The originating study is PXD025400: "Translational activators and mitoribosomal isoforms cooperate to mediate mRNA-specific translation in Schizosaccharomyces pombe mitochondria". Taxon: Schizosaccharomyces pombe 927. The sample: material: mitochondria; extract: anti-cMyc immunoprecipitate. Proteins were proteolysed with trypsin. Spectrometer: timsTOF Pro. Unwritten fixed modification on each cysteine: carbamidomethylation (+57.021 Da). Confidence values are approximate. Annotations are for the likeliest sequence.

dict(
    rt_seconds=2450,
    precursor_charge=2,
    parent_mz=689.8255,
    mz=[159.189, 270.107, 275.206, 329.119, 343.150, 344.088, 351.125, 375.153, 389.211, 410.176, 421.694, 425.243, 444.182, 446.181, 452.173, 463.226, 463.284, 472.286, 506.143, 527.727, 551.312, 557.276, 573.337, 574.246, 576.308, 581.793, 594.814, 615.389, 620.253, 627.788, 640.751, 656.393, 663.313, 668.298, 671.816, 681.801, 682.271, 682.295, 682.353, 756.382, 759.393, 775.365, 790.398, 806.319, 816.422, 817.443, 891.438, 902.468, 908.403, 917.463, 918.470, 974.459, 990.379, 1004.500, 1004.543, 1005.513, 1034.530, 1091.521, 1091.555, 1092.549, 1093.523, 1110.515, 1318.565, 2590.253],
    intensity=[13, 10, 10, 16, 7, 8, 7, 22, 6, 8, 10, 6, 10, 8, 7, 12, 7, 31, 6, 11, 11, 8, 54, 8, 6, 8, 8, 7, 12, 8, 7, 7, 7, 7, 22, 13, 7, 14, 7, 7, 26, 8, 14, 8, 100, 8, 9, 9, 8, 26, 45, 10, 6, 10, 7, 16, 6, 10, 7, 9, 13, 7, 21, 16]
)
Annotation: 472.286 = y4; 573.337 = y5; 759.393 = y7; 816.422 = y8; 917.463 = y9; 1004.500 = y10; 1091.521 = y11; 581.793 = y12++; 375.153 = b4; 620.253 = b7; 806.319 = b9; 270.107 = b3-H2O
Peptide call: DTASSTGADTPLSR [99%]
Mods: none; Chemical formula: C54H91N17O25; Calculated mass: 1377.6372 Da; Intensity explained: 38%; Observed mass: 1377.636 Da